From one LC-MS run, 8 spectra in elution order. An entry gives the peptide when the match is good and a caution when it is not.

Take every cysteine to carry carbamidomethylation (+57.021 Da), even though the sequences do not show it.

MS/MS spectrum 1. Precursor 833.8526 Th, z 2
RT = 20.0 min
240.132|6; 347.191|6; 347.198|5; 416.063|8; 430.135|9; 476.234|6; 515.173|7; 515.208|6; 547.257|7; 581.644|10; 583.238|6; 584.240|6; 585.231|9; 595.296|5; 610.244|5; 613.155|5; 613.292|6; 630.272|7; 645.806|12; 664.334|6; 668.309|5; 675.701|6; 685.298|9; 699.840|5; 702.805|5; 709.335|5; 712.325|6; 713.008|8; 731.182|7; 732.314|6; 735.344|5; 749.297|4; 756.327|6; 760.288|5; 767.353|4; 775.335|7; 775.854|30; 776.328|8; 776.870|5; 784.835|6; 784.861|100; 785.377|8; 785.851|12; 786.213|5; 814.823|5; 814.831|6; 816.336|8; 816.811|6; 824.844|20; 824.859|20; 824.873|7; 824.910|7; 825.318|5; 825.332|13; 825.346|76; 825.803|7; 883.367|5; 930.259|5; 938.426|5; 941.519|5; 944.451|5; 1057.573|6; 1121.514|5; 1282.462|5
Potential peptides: {"EDSNS(ph)LTLNHEAEK": "tentative", "EDSNSLT(ph)LNHEAEK": "speculative", "EDS(ph)NSLTLNHEAEK": "speculative"}
The peaks do not settle the modification site.
Neutral mass: 1665.691 Da
Peaks accounted for (top candidate):
240.132|6 none; 347.191|6 y3; 347.198|5 none; 416.063|8 none; 430.135|9 none; 476.234|6 y4; 515.173|7 b5-H3PO4; 515.208|6 none; 547.257|7 none; 581.644|10 none; 583.238|6 none; 584.240|6 none; 585.231|9 none; 595.296|5 none; 610.244|5 none; 613.155|5 b5; 613.292|6 y5; 630.272|7 none; 645.806|12 none; 664.334|6 none; 668.309|5 y11^2; 675.701|6 none; 685.298|9 none; 699.840|5 none; 702.805|5 y12-H2O^2; 709.335|5 y6-H2O; 712.325|6 none; 713.008|8 none; 731.182|7 none; 732.314|6 none; 735.344|5 none; 749.297|4 none; 756.327|6 none; 760.288|5 none; 767.353|4 none; 775.335|7 none; 775.854|30 none; 776.328|8 none; 776.870|5 none; 784.835|6 none; 784.861|100 precursor-H3PO4^2; 785.377|8 none; 785.851|12 none; 786.213|5 none; 814.823|5 none; 814.831|6 none; 816.336|8 none; 816.811|6 none; 824.844|20 precursor-H2O^2; 824.859|20 none; 824.873|7 none; 824.910|7 none; 825.318|5 none; 825.332|13 precursor-NH3^2; 825.346|76 none; 825.803|7 none; 883.367|5 none; 930.259|5 none; 938.426|5 none; 941.519|5 none; 944.451|5 none; 1057.573|6 none; 1121.514|5 none; 1282.462|5 none

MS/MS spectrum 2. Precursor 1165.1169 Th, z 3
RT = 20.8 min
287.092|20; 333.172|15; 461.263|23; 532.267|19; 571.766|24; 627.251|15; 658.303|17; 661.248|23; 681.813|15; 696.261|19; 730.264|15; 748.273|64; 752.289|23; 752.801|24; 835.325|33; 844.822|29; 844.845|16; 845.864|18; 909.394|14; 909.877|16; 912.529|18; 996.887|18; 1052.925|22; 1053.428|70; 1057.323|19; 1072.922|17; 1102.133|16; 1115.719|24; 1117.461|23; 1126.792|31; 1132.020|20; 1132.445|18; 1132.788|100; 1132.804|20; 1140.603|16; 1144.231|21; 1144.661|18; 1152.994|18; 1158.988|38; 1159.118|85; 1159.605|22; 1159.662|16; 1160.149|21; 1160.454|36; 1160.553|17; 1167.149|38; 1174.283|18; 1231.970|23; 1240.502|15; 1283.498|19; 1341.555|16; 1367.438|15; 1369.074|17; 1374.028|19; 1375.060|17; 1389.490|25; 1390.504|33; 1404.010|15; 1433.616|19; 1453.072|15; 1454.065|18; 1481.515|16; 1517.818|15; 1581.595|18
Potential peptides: {"EGGGDSSASSPTEEEQEQGEIGACS(ph)DEGTAQEGK": "speculative", "EGGGDSSASSPTEEEQEQGEIGACSDEGT(ph)AQEGK": "speculative"}
The peaks do not settle the modification site.
Neutral mass: 3492.329 Da
Peaks accounted for (top candidate):
287.092|20 none; 333.172|15 y3; 461.263|23 none; 532.267|19 y5; 571.766|24 none; 627.251|15 none; 658.303|17 none; 661.248|23 b8; 681.813|15 none; 696.261|19 none; 730.264|15 b9-H2O; 748.273|64 b9; 752.289|23 none; 752.801|24 none; 835.325|33 none; 844.822|29 y16^2; 844.845|16 none; 845.864|18 none; 909.394|14 none; 909.877|16 none; 912.529|18 none; 996.887|18 none; 1052.925|22 y20-H3PO4^2; 1053.428|70 none; 1057.323|19 none; 1072.922|17 none; 1102.133|16 none; 1115.719|24 none; 1117.461|23 y21-H3PO4^2; 1126.792|31 none; 1132.020|20 none; 1132.445|18 precursor-H3PO4^3; 1132.788|100 none; 1132.804|20 none; 1140.603|16 none; 1144.231|21 none; 1144.661|18 none; 1152.994|18 none; 1158.988|38 none; 1159.118|85 precursor-H2O^3; 1159.605|22 none; 1159.662|16 none; 1160.149|21 none; 1160.454|36 none; 1160.553|17 none; 1167.149|38 none; 1174.283|18 none; 1231.970|23 none; 1240.502|15 none; 1283.498|19 none; 1341.555|16 none; 1367.438|15 none; 1369.074|17 none; 1374.028|19 none; 1375.060|17 none; 1389.490|25 y13; 1390.504|33 y13+i; 1404.010|15 none; 1433.616|19 none; 1453.072|15 none; 1454.065|18 none; 1481.515|16 none; 1517.818|15 none; 1581.595|18 none

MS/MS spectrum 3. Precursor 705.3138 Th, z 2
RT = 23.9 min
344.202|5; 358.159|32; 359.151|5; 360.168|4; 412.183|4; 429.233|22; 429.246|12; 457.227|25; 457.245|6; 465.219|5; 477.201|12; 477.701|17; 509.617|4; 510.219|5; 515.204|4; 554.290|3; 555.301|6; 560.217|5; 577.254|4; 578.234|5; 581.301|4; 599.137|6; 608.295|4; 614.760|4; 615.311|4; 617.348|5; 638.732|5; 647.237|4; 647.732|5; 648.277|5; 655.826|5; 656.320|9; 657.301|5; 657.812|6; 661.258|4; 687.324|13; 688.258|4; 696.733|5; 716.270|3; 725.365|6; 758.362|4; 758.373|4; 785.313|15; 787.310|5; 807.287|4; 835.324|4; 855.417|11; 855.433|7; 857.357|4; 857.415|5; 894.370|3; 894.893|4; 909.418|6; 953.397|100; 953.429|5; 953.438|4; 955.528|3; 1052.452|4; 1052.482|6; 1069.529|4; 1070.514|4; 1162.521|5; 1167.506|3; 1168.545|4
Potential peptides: {"IEDVPAPSTS(ph)ADK": "tentative", "IEDVPAPS(ph)TSADK": "speculative", "IEDVPAPST(ph)SADK": "speculative"}
The peaks do not settle the modification site.
Neutral mass: 1408.613 Da
Peaks accounted for (top candidate):
344.202|5 none; 358.159|32 b3; 359.151|5 none; 360.168|4 none; 412.183|4 none; 429.233|22 a4; 429.246|12 none; 457.227|25 b4; 457.245|6 none; 465.219|5 none; 477.201|12 y9^2; 477.701|17 none; 509.617|4 none; 510.219|5 none; 515.204|4 none; 554.290|3 b5; 555.301|6 none; 560.217|5 none; 577.254|4 none; 578.234|5 none; 581.301|4 none; 599.137|6 none; 608.295|4 none; 614.760|4 none; 615.311|4 none; 617.348|5 none; 638.732|5 none; 647.237|4 none; 647.732|5 none; 648.277|5 none; 655.826|5 none; 656.320|9 precursor-H3PO4^2; 657.301|5 none; 657.812|6 none; 661.258|4 none; 687.324|13 y7-H3PO4; 688.258|4 y6; 696.733|5 none; 716.270|3 none; 725.365|6 none; 758.362|4 none; 758.373|4 y8-H3PO4; 785.313|15 y7; 787.310|5 none; 807.287|4 none; 835.324|4 none; 855.417|11 y9-H3PO4; 855.433|7 none; 857.357|4 none; 857.415|5 none; 894.370|3 none; 894.893|4 none; 909.418|6 none; 953.397|100 y9; 953.429|5 none; 953.438|4 none; 955.528|3 none; 1052.452|4 y10; 1052.482|6 none; 1069.529|4 y11-H3PO4; 1070.514|4 none; 1162.521|5 none; 1167.506|3 y11; 1168.545|4 none

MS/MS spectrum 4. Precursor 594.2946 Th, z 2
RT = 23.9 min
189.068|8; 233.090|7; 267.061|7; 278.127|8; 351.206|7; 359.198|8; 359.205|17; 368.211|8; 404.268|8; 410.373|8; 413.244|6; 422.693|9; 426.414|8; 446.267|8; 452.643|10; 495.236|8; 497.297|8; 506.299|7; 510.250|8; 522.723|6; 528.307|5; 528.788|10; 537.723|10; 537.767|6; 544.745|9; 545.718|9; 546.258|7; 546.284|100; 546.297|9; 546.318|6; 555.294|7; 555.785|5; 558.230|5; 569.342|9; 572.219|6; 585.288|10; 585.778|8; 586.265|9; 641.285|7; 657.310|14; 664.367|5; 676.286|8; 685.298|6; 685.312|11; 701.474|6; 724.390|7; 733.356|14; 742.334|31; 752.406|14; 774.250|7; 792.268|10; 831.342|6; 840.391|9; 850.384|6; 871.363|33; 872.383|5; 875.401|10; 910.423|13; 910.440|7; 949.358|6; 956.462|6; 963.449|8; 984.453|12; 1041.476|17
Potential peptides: {"RY(ph)TAIGELGK": "firm"}
Mods: phosphorylation on Y2
Theoretical neutral mass: 1186.5747 Da
Matched intensity: 23%
Neutral mass: 1186.575 Da
Residues whose order the peaks leave open: R1-A4
Peaks accounted for:
189.068|8 none; 233.090|7 none; 267.061|7 none; 278.127|8 none; 351.206|7 none; 359.198|8 none; 359.205|17 none; 368.211|8 none; 404.268|8 none; 410.373|8 none; 413.244|6 none; 422.693|9 none; 426.414|8 none; 446.267|8 y4; 452.643|10 none; 495.236|8 none; 497.297|8 none; 506.299|7 none; 510.250|8 none; 522.723|6 none; 528.307|5 none; 528.788|10 none; 537.723|10 none; 537.767|6 none; 544.745|9 none; 545.718|9 none; 546.258|7 none; 546.284|100 none; 546.297|9 none; 546.318|6 none; 555.294|7 none; 555.785|5 none; 558.230|5 none; 569.342|9 none; 572.219|6 b4; 585.288|10 precursor-H2O^2; 585.778|8 precursor-NH3^2; 586.265|9 none; 641.285|7 none; 657.310|14 a5; 664.367|5 none; 676.286|8 none; 685.298|6 none; 685.312|11 b5; 701.474|6 none; 724.390|7 none; 733.356|14 none; 742.334|31 b6; 752.406|14 none; 774.250|7 none; 792.268|10 none; 831.342|6 none; 840.391|9 none; 850.384|6 none; 871.363|33 b7; 872.383|5 none; 875.401|10 none; 910.423|13 none; 910.440|7 none; 949.358|6 none; 956.462|6 a8; 963.449|8 none; 984.453|12 b8; 1041.476|17 b9

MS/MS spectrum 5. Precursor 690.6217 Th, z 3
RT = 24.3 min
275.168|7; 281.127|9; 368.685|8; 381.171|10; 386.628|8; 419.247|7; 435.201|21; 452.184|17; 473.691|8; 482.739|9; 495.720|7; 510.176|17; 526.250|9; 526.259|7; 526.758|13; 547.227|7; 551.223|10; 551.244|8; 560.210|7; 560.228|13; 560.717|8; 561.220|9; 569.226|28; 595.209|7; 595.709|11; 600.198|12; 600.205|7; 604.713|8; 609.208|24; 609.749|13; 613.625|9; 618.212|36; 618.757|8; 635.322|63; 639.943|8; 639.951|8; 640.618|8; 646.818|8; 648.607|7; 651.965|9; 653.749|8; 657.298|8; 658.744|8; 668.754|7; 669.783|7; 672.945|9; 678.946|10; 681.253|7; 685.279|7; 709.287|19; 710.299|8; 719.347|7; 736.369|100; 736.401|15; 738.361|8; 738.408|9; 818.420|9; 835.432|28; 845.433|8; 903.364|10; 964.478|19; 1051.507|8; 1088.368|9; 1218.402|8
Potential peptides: {"SEAGHASS(ph)PDSEVTSLCQK": "tentative", "S(ph)EAGHASSPDSEVTSLCQK": "speculative", "SEAGHAS(ph)SPDSEVTSLCQK": "speculative"}
The peaks do not settle the modification site.
Neutral mass: 2068.843 Da
Peaks accounted for (top candidate):
275.168|7 y2; 281.127|9 none; 368.685|8 y6^2; 381.171|10 none; 386.628|8 none; 419.247|7 none; 435.201|21 y3; 452.184|17 none; 473.691|8 none; 482.739|9 y8^2; 495.720|7 none; 510.176|17 b10^2; 526.250|9 none; 526.259|7 y9^2; 526.758|13 none; 547.227|7 none; 551.223|10 none; 551.244|8 none; 560.210|7 none; 560.228|13 none; 560.717|8 none; 561.220|9 none; 569.226|28 b12-H3PO4^2; 595.209|7 none; 595.709|11 none; 600.198|12 none; 600.205|7 none; 604.713|8 none; 609.208|24 b12-H2O^2; 609.749|13 none; 613.625|9 none; 618.212|36 b12^2; 618.757|8 b13-H3PO4^2; 635.322|63 y5; 639.943|8 none; 639.951|8 none; 640.618|8 none; 646.818|8 none; 648.607|7 none; 651.965|9 none; 653.749|8 none; 657.298|8 none; 658.744|8 b13-H2O^2; 668.754|7 none; 669.783|7 none; 672.945|9 none; 678.946|10 none; 681.253|7 none; 685.279|7 none; 709.287|19 b8-H3PO4; 710.299|8 none; 719.347|7 y6-NH3; 736.369|100 y6; 736.401|15 none; 738.361|8 none; 738.408|9 none; 818.420|9 none; 835.432|28 y7; 845.433|8 none; 903.364|10 none; 964.478|19 y8; 1051.507|8 y9; 1088.368|9 b11-H2O; 1218.402|8 none

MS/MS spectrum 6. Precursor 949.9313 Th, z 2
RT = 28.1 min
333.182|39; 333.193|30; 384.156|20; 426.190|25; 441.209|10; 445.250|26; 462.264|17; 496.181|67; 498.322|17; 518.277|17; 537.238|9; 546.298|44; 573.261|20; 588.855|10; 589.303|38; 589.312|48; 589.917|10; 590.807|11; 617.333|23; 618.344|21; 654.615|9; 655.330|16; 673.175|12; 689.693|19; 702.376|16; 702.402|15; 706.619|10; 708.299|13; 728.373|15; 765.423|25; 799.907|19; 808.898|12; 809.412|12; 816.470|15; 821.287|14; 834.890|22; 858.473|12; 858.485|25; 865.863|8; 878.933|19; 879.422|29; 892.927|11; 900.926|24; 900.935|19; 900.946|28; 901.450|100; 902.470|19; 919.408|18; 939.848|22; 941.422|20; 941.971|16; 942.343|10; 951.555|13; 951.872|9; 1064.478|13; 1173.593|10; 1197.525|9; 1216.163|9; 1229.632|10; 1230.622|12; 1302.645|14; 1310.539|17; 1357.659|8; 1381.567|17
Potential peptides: {"TS(ph)VQTEDDQLIAGQSAR": "speculative", "TSVQT(ph)EDDQLIAGQSAR": "speculative", "T(ph)SVQTEDDQLIAGQSAR": "speculative"}
The peaks do not settle the modification site.
Neutral mass: 1897.848 Da
Peaks accounted for (top candidate):
333.182|39 none; 333.193|30 y3; 384.156|20 none; 426.190|25 none; 441.209|10 none; 445.250|26 none; 462.264|17 none; 496.181|67 b4; 498.322|17 none; 518.277|17 y5; 537.238|9 none; 546.298|44 none; 573.261|20 none; 588.855|10 none; 589.303|38 y6; 589.312|48 none; 589.917|10 none; 590.807|11 none; 617.333|23 none; 618.344|21 none; 654.615|9 none; 655.330|16 none; 673.175|12 none; 689.693|19 none; 702.376|16 none; 702.402|15 y7; 706.619|10 none; 708.299|13 none; 728.373|15 none; 765.423|25 none; 799.907|19 none; 808.898|12 none; 809.412|12 none; 816.470|15 none; 821.287|14 none; 834.890|22 none; 858.473|12 none; 858.485|25 none; 865.863|8 none; 878.933|19 none; 879.422|29 none; 892.927|11 none; 900.926|24 none; 900.935|19 precursor-H3PO4^2; 900.946|28 none; 901.450|100 none; 902.470|19 none; 919.408|18 none; 939.848|22 none; 941.422|20 precursor-NH3^2; 941.971|16 none; 942.343|10 none; 951.555|13 none; 951.872|9 none; 1064.478|13 none; 1173.593|10 y11; 1197.525|9 none; 1216.163|9 none; 1229.632|10 none; 1230.622|12 none; 1302.645|14 y12; 1310.539|17 b11; 1357.659|8 none; 1381.567|17 b12

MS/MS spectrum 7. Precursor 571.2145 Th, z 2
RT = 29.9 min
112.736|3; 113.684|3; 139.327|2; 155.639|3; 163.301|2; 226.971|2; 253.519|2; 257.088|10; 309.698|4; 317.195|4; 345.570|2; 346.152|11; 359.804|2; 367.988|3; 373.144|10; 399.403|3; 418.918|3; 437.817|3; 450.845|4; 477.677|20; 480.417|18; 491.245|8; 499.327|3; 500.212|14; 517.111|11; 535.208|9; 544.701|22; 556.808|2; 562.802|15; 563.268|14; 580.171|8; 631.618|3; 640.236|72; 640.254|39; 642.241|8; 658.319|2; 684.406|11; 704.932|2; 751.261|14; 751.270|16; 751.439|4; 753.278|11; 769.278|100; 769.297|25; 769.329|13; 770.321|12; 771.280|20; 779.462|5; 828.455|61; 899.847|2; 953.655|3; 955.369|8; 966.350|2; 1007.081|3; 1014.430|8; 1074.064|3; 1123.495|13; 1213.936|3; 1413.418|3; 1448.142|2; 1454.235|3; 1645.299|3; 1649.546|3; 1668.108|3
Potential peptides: {"(ac)-SGWESY(ph)YK": "tentative", "(ac)-SGWESYY(ph)K": "speculative"}
The peaks do not settle the modification site.
Neutral mass: 1140.414 Da
Peaks accounted for (top candidate):
112.736|3 none; 113.684|3 none; 139.327|2 none; 155.639|3 none; 163.301|2 none; 226.971|2 none; 253.519|2 none; 257.088|10 none; 309.698|4 none; 317.195|4 none; 345.570|2 none; 346.152|11 none; 359.804|2 none; 367.988|3 none; 373.144|10 b3; 399.403|3 none; 418.918|3 none; 437.817|3 none; 450.845|4 none; 477.677|20 none; 480.417|18 none; 491.245|8 none; 499.327|3 none; 500.212|14 none; 517.111|11 none; 535.208|9 none; 544.701|22 none; 556.808|2 none; 562.802|15 none; 563.268|14 none; 580.171|8 none; 631.618|3 none; 640.236|72 y4; 640.254|39 none; 642.241|8 none; 658.319|2 none; 684.406|11 none; 704.932|2 none; 751.261|14 none; 751.270|16 y5-H2O; 751.439|4 none; 753.278|11 none; 769.278|100 y5; 769.297|25 none; 769.329|13 none; 770.321|12 none; 771.280|20 none; 779.462|5 none; 828.455|61 none; 899.847|2 none; 953.655|3 none; 955.369|8 y6; 966.350|2 none; 1007.081|3 none; 1014.430|8 none; 1074.064|3 none; 1123.495|13 none; 1213.936|3 none; 1413.418|3 none; 1448.142|2 none; 1454.235|3 none; 1645.299|3 none; 1649.546|3 none; 1668.108|3 none

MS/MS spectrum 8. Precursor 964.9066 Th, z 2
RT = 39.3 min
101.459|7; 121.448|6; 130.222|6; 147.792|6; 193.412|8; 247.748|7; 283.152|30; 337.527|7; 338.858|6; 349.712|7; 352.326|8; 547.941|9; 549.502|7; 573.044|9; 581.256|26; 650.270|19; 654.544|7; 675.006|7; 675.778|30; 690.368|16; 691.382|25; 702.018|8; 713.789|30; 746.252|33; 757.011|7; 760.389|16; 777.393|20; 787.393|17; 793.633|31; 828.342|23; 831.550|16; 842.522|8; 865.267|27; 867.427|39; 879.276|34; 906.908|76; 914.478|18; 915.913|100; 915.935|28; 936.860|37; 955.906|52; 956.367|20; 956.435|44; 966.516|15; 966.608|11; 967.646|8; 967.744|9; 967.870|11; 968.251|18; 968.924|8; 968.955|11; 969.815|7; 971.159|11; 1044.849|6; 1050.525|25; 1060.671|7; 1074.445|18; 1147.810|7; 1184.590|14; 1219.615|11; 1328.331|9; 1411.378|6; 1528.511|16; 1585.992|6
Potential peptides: {"RGS(ph)IS(ph)SMSSVSSVLDEK": "tentative", "RGS(ph)ISS(ph)MSSVSSVLDEK": "speculative", "RGSIS(ph)S(ph)MSSVSSVLDEK": "speculative"}
The peaks do not settle the modification site.
Neutral mass: 1927.799 Da
Peaks accounted for (top candidate):
101.459|7 none; 121.448|6 none; 130.222|6 none; 147.792|6 none; 193.412|8 none; 247.748|7 none; 283.152|30 b3-H3PO4; 337.527|7 none; 338.858|6 none; 349.712|7 none; 352.326|8 none; 547.941|9 none; 549.502|7 none; 573.044|9 none; 581.256|26 none; 650.270|19 b6-H3PO4; 654.544|7 none; 675.006|7 none; 675.778|30 none; 690.368|16 y6; 691.382|25 none; 702.018|8 none; 713.789|30 none; 746.252|33 none; 757.011|7 none; 760.389|16 none; 777.393|20 y7; 787.393|17 none; 793.633|31 none; 828.342|23 none; 831.550|16 none; 842.522|8 none; 865.267|27 none; 867.427|39 none; 879.276|34 b7; 906.908|76 none; 914.478|18 none; 915.913|100 precursor-H3PO4^2; 915.935|28 none; 936.860|37 none; 955.906|52 precursor-H2O^2; 956.367|20 none; 956.435|44 none; 966.516|15 none; 966.608|11 none; 967.646|8 none; 967.744|9 none; 967.870|11 none; 968.251|18 none; 968.924|8 none; 968.955|11 none; 969.815|7 none; 971.159|11 none; 1044.849|6 none; 1050.525|25 y10; 1060.671|7 none; 1074.445|18 none; 1147.810|7 none; 1184.590|14 none; 1219.615|11 none; 1328.331|9 none; 1411.378|6 none; 1528.511|16 none; 1585.992|6 none

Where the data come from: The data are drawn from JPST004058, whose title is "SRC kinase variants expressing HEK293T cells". The sample was sourced from Homo sapiens. Conditions of this sample: strain: HEK293T; material: cell lysate; extract: TiO2 phosphopeptide enrichment. For digestion, trypsin was used.